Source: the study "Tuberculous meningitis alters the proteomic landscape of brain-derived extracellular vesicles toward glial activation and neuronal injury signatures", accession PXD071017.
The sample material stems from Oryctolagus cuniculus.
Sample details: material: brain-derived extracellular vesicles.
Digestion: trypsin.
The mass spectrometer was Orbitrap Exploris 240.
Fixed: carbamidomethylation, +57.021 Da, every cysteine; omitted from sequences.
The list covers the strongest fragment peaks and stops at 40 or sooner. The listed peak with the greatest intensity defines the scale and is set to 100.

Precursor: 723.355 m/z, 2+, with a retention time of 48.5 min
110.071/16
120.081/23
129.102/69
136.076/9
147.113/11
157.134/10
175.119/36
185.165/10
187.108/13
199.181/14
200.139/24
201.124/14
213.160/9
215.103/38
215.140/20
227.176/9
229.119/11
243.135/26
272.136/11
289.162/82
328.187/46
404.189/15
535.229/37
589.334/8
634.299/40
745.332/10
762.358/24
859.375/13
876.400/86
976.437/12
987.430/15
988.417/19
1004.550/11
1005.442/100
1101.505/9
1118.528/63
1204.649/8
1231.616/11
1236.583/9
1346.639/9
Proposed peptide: VDILENQVMDNR
Assignment confidence: firm
Other contenders: none close
Molecular formula: C59H100N18O22S
Calculated mass: 1444.6980 Da
Intensity explained: 77%
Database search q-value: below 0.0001
Neutral mass: 1444.695 Da
Peak assignments: 175.119 [y1], 187.108 [a2], 199.181 [int IL-CO], 201.124 [int DI-CO], 215.103 [b2], 215.140 [int LE-CO], 227.176 [int IL], 229.119 [int DI], 243.135 [int LE], 272.136 [y2-NH3], 289.162 [y2], 328.187 [b3], 404.189 [y3], 535.229 [y4], 634.299 [y5], 745.332 [y6-NH3], 762.358 [y6], 859.375 [y7-NH3], 876.400 [y7], 987.430 [y8-H2O], 988.417 [y8-NH3], 1005.442 [y8], 1101.505 [y9-NH3], 1118.528 [y9], 1231.616 [y10], 1346.639 [y11]